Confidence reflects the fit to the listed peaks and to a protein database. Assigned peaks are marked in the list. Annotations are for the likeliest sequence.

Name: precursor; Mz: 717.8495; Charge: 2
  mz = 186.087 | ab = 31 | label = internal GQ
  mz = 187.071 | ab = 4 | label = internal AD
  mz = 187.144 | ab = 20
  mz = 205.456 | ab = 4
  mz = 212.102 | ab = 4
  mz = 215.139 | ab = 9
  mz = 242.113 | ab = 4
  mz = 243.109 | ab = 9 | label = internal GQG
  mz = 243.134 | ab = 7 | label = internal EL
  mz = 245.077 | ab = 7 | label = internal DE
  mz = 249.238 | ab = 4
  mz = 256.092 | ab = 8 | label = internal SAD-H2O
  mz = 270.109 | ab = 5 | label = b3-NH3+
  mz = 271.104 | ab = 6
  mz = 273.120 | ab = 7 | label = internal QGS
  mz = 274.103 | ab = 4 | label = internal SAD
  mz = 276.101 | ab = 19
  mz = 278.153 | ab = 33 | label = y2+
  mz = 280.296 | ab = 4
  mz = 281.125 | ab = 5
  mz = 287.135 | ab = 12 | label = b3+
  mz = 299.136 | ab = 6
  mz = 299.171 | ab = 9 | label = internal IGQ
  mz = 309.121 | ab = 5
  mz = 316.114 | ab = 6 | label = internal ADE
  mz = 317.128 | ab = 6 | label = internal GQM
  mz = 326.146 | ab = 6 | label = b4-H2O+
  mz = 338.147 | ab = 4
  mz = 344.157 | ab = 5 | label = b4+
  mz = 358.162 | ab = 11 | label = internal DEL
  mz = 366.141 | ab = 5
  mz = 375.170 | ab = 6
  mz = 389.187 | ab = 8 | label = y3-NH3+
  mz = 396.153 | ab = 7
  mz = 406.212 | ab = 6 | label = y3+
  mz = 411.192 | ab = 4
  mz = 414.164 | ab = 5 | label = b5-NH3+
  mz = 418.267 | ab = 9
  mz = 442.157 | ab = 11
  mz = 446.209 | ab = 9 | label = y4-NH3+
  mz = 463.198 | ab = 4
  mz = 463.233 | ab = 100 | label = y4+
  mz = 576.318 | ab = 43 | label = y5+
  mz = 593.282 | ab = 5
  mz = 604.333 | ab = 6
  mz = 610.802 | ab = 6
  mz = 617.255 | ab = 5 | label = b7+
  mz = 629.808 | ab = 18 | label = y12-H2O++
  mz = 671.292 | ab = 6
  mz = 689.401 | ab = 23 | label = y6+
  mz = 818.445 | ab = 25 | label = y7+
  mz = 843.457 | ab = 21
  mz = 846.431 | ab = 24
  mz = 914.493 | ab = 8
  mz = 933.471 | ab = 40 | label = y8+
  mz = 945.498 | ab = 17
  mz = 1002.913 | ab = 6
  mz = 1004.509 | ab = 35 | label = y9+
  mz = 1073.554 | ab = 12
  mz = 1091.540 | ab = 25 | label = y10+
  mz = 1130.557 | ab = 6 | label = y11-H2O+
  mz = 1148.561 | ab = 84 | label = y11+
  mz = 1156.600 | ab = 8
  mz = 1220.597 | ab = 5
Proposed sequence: TGQGSADELIGQMK
Match probability: 0.99
Calculated mass: 1433.6820 Da
Error: +1.7 ppm
Source protein: Serine--tRNA ligase (serS, Q8KES6)
Organism: Chlorobaculum tepidum
Likely co-fragmented peptide: TLM(+15.99)QVNQADSALK (2+), giving b2+ 215.139, y4+ 418.267, y6+ 604.333, y8+ 846.431, y9+ 945.498, y10+ 1073.554, y11+ 1220.597

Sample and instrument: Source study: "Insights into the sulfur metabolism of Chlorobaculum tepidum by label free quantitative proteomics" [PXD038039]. Organism: Chlorobaculum tepidum TLS. Protease used: trypsin. The peptide ions were fragmented by HCD.